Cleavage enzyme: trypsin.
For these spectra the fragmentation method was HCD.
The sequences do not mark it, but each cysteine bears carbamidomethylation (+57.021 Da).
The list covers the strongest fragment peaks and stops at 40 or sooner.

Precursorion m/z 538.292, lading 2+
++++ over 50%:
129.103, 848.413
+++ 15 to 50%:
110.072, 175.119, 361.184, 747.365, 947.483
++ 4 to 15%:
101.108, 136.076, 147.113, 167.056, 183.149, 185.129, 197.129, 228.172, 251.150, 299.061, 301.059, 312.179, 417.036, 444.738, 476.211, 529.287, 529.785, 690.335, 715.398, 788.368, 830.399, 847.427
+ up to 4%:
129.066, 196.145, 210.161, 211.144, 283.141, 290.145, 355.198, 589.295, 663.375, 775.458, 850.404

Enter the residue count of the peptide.
10 residues.

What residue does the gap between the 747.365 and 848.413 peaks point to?
A gap of 101.048 fits threonine (T), residue mass 101.048.

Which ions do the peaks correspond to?
y1 (175.119), y2 (290.145), y3 (361.184), y4 (476.211), y5 (589.295), y7 (747.365), y8 (848.413), y9 (947.483), b2 (228.172), b7 (715.398), y8-H2O (830.399), b2-H2O (210.161), b2-NH3 (211.144), a1 (101.108), precursor-H2O(2+) (529.287)

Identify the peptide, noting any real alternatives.
KVTGTLDAN(deam)R, 0.99

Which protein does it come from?
Fascin (FSCN1, Q16658), residues 399 to 408.

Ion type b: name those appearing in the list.
b2 and b7.

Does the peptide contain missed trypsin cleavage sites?
n = 1; after K1.